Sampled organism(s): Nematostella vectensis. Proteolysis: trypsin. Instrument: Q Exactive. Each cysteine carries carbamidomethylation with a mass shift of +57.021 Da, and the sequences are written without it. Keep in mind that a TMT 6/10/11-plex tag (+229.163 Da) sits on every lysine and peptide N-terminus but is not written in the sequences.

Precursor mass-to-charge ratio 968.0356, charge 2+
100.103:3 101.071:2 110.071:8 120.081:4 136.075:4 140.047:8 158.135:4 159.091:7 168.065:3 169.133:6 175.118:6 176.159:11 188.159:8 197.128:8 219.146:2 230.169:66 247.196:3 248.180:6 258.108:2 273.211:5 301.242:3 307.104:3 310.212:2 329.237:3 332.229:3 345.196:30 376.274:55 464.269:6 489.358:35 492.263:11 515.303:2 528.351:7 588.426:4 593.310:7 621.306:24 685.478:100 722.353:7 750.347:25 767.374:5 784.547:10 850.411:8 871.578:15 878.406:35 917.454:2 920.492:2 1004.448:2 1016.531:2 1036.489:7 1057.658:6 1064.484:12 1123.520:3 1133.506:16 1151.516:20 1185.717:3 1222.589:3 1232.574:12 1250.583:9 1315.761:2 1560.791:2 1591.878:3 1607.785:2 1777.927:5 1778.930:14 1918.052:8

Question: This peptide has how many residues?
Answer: 12 residues in total.

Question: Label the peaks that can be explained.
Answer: y1 +K (376.274), y2 +L (489.358), y3 +V (588.426), y4 +P (685.478), y5 +V (784.547), y6 +S (871.578), y7 +W (1057.658), y8 +Q (1185.717), b1 +D (345.196), b2 +F (492.263), b3 +E (621.306), b4 +E (750.347), b5 +Q (878.406), b6 +W (1064.484), b7 +S (1151.516), b8 +V (1250.583), b7-H2O (1133.506), b8-H2O (1232.574), a2 (464.269), a3 (593.310), a4 (722.353), a5 (850.411), a6 (1036.489), a7 (1123.520), a8 (1222.589), internal VP-CO (169.133), internal VP (197.128), internal EQ (258.108), internal PVL (310.212), imm(Q) (101.071), imm(F) (120.081), imm(W) (159.091), intact tag (230.169)

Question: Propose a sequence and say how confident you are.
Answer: DFEEQWSVPVLK (near certain, 99%)

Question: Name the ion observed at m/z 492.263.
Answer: Assignment for m/z 492.263: b2, i.e. the first 2 residues (DF), charge 1+.